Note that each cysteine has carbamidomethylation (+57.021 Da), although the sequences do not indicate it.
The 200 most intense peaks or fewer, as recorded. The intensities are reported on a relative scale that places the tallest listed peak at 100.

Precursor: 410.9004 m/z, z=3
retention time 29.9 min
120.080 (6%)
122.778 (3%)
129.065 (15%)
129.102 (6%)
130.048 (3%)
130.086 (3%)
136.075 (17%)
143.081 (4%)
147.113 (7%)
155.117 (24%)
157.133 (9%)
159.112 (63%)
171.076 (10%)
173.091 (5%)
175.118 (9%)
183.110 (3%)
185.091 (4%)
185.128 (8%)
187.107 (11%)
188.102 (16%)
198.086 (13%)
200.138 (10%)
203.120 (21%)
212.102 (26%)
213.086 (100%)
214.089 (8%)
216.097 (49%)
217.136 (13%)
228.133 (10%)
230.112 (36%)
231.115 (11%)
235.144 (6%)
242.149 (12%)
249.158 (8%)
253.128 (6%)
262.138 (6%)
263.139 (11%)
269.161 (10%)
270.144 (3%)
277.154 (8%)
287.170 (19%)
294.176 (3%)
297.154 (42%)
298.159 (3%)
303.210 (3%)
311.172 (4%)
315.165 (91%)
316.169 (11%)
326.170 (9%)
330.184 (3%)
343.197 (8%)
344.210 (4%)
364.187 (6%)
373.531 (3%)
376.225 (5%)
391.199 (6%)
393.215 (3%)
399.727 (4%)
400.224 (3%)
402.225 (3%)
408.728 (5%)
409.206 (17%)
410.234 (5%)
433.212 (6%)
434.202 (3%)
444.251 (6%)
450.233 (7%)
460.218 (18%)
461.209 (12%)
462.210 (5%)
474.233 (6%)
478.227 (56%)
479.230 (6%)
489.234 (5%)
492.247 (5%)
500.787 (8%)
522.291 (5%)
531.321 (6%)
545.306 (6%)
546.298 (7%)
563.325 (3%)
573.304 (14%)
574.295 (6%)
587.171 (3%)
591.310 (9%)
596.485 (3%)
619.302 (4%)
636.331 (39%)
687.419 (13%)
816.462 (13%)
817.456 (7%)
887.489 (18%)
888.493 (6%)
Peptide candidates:
  VMIAEGVDIKR: probable
Modified residues: none | Precursor mass error: -0.7 ppm | Bond coverage: 7 of 10 | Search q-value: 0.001 | Protein: Succinate--CoA ligase [GDP-forming] subunit beta, mitochondrial (sucg-1, P53589) | Position in protein: 124-134 | Organism: Caenorhabditis elegans | Measured neutral mass: 1229.679 Da | Residues whose order the peaks leave open: V1-M2, G6-V7, D8-I9
Peak annotations: 175.118 (y1), 200.138 (y3-NH3^2), 203.120 (a2), 303.210 (y2), 344.210 (y6^2), 399.727 (y7-H2O^2), 400.224 (y7-H2O^2 M+1), 408.728 (y7^2), 444.251 (y8^2), 500.787 (y9^2), 531.321 (y4), 687.419 (y6), 816.462 (y7), 887.489 (y8), 888.493 (y8 M+1)

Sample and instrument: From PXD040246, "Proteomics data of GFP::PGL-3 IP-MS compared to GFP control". The sample was obtained from Caenorhabditis elegans. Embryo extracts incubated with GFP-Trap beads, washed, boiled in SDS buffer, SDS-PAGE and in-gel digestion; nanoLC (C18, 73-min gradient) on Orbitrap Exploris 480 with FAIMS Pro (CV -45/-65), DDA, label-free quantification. The protease used was trypsin. Acquisition details: instrument Orbitrap Exploris 480, fragmentation HCD.